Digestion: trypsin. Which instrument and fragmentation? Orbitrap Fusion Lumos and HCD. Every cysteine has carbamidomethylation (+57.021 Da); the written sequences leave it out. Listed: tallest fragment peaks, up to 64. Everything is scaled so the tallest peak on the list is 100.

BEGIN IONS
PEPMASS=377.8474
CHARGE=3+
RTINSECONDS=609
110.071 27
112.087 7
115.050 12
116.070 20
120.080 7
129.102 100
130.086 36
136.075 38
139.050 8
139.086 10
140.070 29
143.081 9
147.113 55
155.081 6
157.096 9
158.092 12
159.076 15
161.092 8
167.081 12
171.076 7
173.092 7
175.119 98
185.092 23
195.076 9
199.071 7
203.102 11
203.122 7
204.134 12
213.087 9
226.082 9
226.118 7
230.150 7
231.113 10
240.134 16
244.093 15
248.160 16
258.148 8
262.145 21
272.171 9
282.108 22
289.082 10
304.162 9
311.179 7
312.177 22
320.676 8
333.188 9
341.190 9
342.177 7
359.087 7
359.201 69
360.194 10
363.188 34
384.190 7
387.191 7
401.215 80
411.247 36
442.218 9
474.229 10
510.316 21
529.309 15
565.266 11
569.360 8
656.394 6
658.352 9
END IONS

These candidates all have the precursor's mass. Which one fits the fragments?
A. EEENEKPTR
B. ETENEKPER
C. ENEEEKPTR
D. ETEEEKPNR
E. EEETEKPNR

B fits best. Matched b and y ion counts: 1 for A, 5 for B, 2 for C, 1 for D and 1 for E.

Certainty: 99%
Labelled peaks: 112.09 imm. R-NH3; 158.09 y1-NH3; 175.12 y1; 203.10 a2; 213.09 b2-H2O; 304.16 y2; 320.68 y5-H2O++; 384.19 y3-NH3; 401.22 y3; 442.22 y7-H2O++; 529.31 y4; 658.35 y5